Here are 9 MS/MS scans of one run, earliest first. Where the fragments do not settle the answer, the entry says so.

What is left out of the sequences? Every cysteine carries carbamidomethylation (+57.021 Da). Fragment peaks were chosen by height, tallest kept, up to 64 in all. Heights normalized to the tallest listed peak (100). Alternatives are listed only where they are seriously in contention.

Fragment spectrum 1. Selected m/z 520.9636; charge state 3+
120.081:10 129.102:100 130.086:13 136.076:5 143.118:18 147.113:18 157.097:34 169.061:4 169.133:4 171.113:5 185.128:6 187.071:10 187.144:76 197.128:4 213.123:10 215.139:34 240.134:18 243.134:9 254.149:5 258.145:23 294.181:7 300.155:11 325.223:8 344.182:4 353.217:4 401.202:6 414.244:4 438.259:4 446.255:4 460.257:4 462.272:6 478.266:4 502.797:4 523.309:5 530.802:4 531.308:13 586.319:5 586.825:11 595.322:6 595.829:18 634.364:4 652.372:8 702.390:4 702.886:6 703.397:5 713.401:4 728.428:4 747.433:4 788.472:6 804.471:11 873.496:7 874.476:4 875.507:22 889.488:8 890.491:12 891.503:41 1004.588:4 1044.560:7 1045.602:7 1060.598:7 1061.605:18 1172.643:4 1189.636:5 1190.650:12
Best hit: GVTLEGISGLRP(+15.99)AFK, 70%; alternatively none of these, 30%
Ions assigned:
mz,ion
120.081,imm(F)
129.102,a2+
130.086,y1-NH3+
143.118,int(GI-CO)
147.113,y1+
157.097,b2+
169.061,int(EG-H2O)
171.113,int(GI)
187.071,int(EG)
187.144,int(TL-CO)
197.128,int(TL-H2O)
215.139,int(TL)
240.134,b3-H2O+
243.134,int(LE)
258.145,b3+
294.181,y2+
300.155,int(LEG)
344.182,int(TLE)
353.217,b4-H2O+
401.202,int(TLEG)
414.244,int(SGLR)
446.255,y8++
460.257,y4-H2O+
478.266,y4+
502.797,y9++
531.308,y10++
586.825,y11-H2O++
595.829,y11++
634.364,y5+
652.372,y12++
804.471,y7+
873.496,y8-H2O+
874.476,y8-NH3+
891.503,y8+
1004.588,y9+
1061.605,y10+
1172.643,y11-H2O+
1190.650,y11+

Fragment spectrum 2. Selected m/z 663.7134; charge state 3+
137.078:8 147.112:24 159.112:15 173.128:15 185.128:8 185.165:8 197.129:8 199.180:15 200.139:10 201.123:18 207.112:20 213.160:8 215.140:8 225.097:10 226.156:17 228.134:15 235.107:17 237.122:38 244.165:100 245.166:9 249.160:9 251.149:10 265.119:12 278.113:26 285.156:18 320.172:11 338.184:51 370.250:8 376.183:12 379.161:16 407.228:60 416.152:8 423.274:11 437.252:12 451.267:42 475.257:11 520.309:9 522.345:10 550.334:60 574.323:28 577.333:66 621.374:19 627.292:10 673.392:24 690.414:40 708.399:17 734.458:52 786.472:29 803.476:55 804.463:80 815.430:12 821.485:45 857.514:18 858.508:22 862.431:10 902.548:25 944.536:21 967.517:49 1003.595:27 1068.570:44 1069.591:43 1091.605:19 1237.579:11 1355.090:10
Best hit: LSHLVLASVTYNLGIYPK isolated at M+1, 99%
Ions assigned:
mz,ion
147.112,y1+
173.128,a2+
185.128,int(LA)
185.165,int(LV-CO)
200.139,int(NL-CO)
201.123,b2+
213.160,int(LV)
225.097,int(SH)
226.156,y2-H2O+
228.134,int(NL)
237.122,int(TY-CO)
244.165,y2+
251.149,int(HL)
265.119,int(TY)
278.113,int(YN)
285.156,int(NLG)
320.172,b3-H2O+
338.184,b3+
379.161,int(TYN)
407.228,y3+
423.274,a4+
437.252,int(SHLV)
451.267,b4+
520.309,y4+
550.334,b5+
577.333,y5+
673.392,y6-NH3+
690.414,y6+
734.458,b7+
803.476,b8-H2O+
804.463,y7+
821.485,b8+
902.548,b9-H2O+
967.517,y8+
1003.595,b10-H2O+
1068.570,y9+

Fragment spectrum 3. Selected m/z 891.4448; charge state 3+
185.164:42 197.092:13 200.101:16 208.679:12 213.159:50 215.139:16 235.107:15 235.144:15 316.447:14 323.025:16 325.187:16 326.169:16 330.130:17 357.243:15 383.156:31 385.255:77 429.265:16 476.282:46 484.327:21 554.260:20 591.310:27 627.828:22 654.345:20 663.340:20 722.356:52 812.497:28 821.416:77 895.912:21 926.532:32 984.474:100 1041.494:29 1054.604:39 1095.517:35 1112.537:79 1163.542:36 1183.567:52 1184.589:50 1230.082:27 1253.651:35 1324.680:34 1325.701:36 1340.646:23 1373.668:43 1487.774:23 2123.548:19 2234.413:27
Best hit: LVLTGRPDGATGDAYAQYVMDTLSR isolated at M+2, 90%
Ions assigned:
mz,ion
185.164,a2+
200.101,int(AQ)
213.159,b2+
215.139,int(LT)
235.107,int(AY)
476.282,y4+
591.310,y5+
654.345,b14-NH3++
722.356,y6+
821.416,y7+
984.474,y8+
1095.517,y9-NH3+
1112.537,y9+
1183.567,y10+
1253.651,b13+
1324.680,b14+
1487.774,b15+

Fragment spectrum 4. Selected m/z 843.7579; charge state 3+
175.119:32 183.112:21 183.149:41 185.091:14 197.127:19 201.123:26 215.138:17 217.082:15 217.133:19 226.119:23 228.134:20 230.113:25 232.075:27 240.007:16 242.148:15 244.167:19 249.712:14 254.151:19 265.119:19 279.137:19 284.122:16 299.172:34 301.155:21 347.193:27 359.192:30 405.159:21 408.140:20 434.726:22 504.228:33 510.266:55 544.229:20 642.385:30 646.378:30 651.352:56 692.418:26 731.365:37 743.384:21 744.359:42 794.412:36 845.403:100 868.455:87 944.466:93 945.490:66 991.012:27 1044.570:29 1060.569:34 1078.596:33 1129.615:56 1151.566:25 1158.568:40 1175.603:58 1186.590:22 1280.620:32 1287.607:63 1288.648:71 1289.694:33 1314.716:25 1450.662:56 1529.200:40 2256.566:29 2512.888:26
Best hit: TKEPGALGNPLYEDVVTSFYAEK isolated at M+1, 90%
Ions assigned:
mz,ion
226.119,int(PGA)
242.148,int(GAL)
284.122,int(EPG)
299.172,int(GALG)
347.193,y3+
359.192,b3+
408.140,int(YED)
434.726,b9++
510.266,y4+
744.359,y6+
845.403,y7+
868.455,b9+
944.466,y8+
1060.569,b11-H2O+
1078.596,b11+
1158.568,y10+
1287.607,y11+
1450.662,y12+

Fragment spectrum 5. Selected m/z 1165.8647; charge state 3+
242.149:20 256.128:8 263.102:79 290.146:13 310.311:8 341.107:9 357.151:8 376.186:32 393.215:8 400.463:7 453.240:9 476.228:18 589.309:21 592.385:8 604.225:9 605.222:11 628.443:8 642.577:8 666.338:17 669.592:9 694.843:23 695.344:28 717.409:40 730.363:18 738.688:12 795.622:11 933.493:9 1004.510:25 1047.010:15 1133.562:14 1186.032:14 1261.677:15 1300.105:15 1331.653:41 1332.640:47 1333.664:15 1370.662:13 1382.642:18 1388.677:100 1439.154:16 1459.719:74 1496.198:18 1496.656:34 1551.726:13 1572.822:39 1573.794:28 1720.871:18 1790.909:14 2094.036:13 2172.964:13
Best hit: DFIQNN(+0.98)YTQYDGDEAFLAGPTEATDKLWDR isolated at M+1, 55%; alternatively DFIQN(+0.98)NYTQYDGDEAFLAGPTEATDKLWDR isolated at M+1, 15%; alternatively DFIQNNYTQYDGDEAFLAGPTEATDKLWDR isolated at M+2, 15%; alternatively none of these, 15%
Either deamidation, or the instrument picked a heavier isotope.
Ions assigned for the first candidate:
mz,ion
242.149,int(IQ)
256.128,int(GPT)
263.102,b2+
290.146,y2+
376.186,b3+
476.228,y3+
589.309,y4+
666.338,y11++
694.843,y12++
695.344,y12++ isotope
717.409,y5+
730.363,y13++
933.493,y7+
1004.510,y8+
1133.562,y9+
1300.105,y23++
1331.653,y11+
1370.662,y12-H2O+
1388.677,y12+
1439.154,y25++
1459.719,y13+
1572.822,y14+
1790.909,y16+

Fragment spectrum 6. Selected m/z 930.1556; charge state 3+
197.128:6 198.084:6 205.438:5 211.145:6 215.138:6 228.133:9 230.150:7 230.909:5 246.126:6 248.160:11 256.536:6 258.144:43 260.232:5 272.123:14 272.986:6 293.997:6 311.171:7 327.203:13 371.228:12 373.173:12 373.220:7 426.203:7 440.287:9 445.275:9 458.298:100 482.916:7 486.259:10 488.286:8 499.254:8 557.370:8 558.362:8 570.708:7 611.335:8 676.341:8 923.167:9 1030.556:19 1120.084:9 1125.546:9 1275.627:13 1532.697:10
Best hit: SGLLDTIEDNTKLLDECDVVVPITK isolated at M+1, 85%; alternatively none of these, 15%
Ions assigned:
mz,ion
197.128,int(VP)
211.145,int(PI)
215.138,int(TI)
230.150,a3+
248.160,y2+
258.144,b3+
371.228,b4+
440.287,y4-H2O+
458.298,y4+
486.259,b5+
557.370,y5+
1030.556,y9+

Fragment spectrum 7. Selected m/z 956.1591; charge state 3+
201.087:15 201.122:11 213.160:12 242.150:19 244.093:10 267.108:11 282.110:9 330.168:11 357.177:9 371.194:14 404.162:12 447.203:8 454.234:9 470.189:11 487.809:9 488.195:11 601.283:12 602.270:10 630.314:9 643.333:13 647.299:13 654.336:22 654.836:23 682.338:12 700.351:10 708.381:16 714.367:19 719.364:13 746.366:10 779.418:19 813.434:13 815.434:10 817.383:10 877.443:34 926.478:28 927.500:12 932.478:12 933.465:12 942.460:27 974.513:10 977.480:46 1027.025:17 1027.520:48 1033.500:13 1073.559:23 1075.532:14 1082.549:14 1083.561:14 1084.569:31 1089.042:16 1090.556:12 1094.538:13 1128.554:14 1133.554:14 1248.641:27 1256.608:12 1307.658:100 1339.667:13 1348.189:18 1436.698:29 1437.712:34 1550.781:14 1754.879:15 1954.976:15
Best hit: VAAETDLLVAEGFIEPHFFAGFSGGRK isolated at M+1, 99%
Ions assigned:
mz,ion
201.087,int(AE)
213.160,int(LV)
242.150,b3+
330.168,int(TDL)
357.177,int(VAEG)
371.194,b4+
454.234,b5-H2O+
654.336,y12++
654.836,y12++ isotope
682.338,b7-H2O+
700.351,b7+
708.381,y7+
779.418,y8+
813.434,b8+
877.443,y16++
926.478,y9+
933.465,y17-NH3++
977.480,y18++
1027.025,y19++
1027.520,y19++ isotope
1073.559,y10+
1083.561,y20++
1307.658,y12+
1339.667,y25-NH3++
1348.189,y25++
1436.698,y13+
1437.712,y13+ isotope

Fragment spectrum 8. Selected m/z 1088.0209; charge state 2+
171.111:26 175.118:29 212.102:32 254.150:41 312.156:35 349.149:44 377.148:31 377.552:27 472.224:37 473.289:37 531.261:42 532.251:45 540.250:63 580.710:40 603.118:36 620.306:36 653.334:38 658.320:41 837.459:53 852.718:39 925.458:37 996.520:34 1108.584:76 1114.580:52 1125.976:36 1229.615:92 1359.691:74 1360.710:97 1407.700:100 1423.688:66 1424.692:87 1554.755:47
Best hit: ASIYNAMPM(+15.99)AGVDALIDFMK isolated at M+1, 55%; alternatively ASIYNAM(+15.99)PMAGVDALIDFMK isolated at M+1, 30%; alternatively none of these, 15%
The peaks do not settle the modification site.
Ions assigned for the first candidate:
mz,ion
254.150,b3-H2O+
349.149,int(YNA)
472.224,int(PM(+15.99)AGV)
531.261,b5-H2O+
532.251,b5-NH3+
540.250,y4+
620.306,b6+
653.334,y5+
837.459,y7+
1108.584,y10+
1423.688,y13+
1424.692,y13+ isotope
1554.755,y14+

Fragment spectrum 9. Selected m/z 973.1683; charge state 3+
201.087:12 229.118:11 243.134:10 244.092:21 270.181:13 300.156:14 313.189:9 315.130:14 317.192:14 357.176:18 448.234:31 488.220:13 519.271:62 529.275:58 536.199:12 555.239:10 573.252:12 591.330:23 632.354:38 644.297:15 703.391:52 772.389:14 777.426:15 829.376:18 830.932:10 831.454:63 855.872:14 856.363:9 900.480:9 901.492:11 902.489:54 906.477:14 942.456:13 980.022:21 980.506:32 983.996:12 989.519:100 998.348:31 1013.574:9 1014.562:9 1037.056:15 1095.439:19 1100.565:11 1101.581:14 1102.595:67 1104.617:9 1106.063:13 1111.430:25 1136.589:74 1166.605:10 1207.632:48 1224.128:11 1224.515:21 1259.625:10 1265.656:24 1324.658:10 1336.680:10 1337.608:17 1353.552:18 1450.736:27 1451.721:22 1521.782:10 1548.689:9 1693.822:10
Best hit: GLVEADMQIIADAFEDALIKKDPDAAR isolated at M+2, 80%; alternatively GLVEADMQ(+0.98)IIADAFEDALIKKDPDAAR isolated at M+1, 5%
Either deamidation, or the instrument picked a heavier isotope.
Ions assigned for the first candidate:
mz,ion
270.181,b3+
317.192,y3+
529.275,y5+
644.297,y6+
772.389,y7+
900.480,y8+
980.022,y18++
1013.574,y9+
1100.565,y20++
1136.589,b21++

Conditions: Species listed for the study: Anaerostipes caccae and Pseudoramibacter alactolyticus. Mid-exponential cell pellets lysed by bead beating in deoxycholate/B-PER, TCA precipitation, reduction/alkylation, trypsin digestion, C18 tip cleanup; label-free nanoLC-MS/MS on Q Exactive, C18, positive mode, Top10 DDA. enzyme=trypsin. Spectra were acquired by HCD fragmentation; the instrument was Q Exactive.